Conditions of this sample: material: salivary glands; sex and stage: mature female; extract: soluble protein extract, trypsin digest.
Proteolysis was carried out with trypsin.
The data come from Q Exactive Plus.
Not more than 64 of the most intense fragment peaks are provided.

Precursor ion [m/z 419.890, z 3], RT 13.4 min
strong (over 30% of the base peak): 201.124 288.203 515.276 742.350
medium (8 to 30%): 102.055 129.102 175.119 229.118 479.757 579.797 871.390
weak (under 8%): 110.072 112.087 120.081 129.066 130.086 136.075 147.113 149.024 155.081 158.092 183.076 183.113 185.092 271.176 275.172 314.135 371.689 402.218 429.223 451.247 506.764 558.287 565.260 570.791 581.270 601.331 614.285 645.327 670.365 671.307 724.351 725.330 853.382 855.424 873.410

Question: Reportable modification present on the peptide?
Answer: No modifications to list.

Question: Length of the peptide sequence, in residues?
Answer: Peptide length = 12 residues.

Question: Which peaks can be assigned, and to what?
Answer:
175.119 → y1 +R
288.203 → y2 +L
601.331 → y5 +PTD
451.247 → y8 2+ +GSR
479.757 → y9 2+ +G
515.276 → y10 2+ +A
579.797 → y11 2+ +E
229.118 → b2 +VE
855.424 → b9
158.092 → y1-NH3
271.176 → y2-NH3
506.764 → y10-NH3 2+
570.791 → y11-H2O 2+
201.124 → a2
129.066 → AG internal
314.135 → PTD internal
102.055 → imm E
112.087 → imm R-NH3

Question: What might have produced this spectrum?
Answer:
* VEAGGSRPTDLR (99%)

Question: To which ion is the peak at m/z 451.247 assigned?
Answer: m/z 451.247 = y8 2+; the last 8 residues (GSRPTDLR), charge 2+.